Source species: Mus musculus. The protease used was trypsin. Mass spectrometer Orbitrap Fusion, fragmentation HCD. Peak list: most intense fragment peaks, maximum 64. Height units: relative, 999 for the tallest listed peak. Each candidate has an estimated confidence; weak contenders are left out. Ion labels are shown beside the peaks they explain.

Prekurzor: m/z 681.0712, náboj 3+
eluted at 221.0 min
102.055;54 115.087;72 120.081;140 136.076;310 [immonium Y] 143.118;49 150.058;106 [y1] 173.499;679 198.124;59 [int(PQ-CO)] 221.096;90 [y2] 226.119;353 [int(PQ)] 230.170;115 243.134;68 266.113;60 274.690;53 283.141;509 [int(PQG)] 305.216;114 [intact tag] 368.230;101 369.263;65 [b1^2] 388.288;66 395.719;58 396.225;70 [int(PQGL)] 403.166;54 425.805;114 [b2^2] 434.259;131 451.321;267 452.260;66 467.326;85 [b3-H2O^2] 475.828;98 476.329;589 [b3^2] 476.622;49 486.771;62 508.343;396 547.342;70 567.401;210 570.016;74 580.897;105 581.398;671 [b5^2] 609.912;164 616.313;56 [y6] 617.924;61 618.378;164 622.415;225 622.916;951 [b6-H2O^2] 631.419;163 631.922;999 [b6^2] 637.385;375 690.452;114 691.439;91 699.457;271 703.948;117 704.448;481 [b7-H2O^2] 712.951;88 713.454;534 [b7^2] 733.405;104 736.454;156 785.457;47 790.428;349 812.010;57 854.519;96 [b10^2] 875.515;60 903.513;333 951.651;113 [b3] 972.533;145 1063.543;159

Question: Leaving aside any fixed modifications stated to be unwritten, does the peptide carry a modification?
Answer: Yes, namely a TMTpro tag on the N-terminus and a TMTpro tag on K1.

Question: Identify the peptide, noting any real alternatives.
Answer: {"[+304.2071]-K[+304.2071]LTPITYPQGLAM": "99%"}

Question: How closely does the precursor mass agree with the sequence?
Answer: Calculated m/z: 681.0719; error: -1.0 ppm.

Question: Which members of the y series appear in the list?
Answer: y1, y2 and y6.

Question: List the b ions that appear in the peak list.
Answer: b1, b2, b3, b5, b6, b7 and b10.